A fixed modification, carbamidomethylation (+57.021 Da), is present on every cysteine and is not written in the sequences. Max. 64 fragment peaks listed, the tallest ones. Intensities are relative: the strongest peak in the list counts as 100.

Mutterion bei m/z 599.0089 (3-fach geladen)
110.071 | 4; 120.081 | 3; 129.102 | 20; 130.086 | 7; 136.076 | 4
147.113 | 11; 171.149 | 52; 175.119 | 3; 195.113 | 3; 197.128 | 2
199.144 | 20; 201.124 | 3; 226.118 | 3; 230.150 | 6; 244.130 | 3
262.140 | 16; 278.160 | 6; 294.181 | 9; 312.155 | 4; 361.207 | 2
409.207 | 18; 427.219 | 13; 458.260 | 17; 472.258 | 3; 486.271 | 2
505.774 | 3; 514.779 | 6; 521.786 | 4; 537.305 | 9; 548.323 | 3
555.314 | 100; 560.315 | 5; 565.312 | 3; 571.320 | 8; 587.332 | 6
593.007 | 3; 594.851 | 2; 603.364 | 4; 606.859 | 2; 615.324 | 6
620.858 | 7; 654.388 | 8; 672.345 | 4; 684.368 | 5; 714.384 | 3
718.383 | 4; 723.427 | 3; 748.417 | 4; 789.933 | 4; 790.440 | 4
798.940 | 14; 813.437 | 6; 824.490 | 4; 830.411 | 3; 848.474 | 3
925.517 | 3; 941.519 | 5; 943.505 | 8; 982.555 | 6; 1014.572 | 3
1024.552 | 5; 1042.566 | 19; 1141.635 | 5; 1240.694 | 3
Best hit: VVTKTFHGTGLVPPVDK
Match confidence: confident
PTMs: none; Chemical formula: C83H135N21O23; Calculated mass: 1794.0040 Da; Error: +0.5 ppm; Explained intensity: 77%; Bond coverage: 14 of 16; Residues the ladder does not order: T5-F6, G8-T9
Fragment annotation: y5 (555.314), a2 (171.149), b2 (199.144), y1-18 (129.102), int. PPVD (409.207), y4 (458.260), y2 (262.140), y15^2 (798.940), y1 (147.113), y5-18 (537.305), int. VPP (294.181), b11^2 (571.320), y6 (654.388), y1-17 (130.086), b12^2 (620.858), y10 (982.555), b10^2 (514.779), int. TK (230.150), y5^2 (278.160), y13^2 (684.368), y11^2 (560.315), b11 (1141.635), y8 (824.490), int. PVD (312.155), imm. H (110.071), y15-18^2+i (790.440), y14^2 (748.417), y15-18^2 (789.933), b10-18^2 (505.774), int. VT (201.124), y2-18 (244.130), y16^2 (848.474), b12 (1240.694), imm. F (120.081), prec-18^3 (593.007), int. PP (195.113), y3 (361.207), b9^2 (486.271), int. VP (197.128)

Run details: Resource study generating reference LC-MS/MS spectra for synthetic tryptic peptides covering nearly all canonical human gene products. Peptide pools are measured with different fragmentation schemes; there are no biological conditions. Sample conditions: run type: standard. The spectra were recorded with HCD fragmentation. Source: synthetic peptides.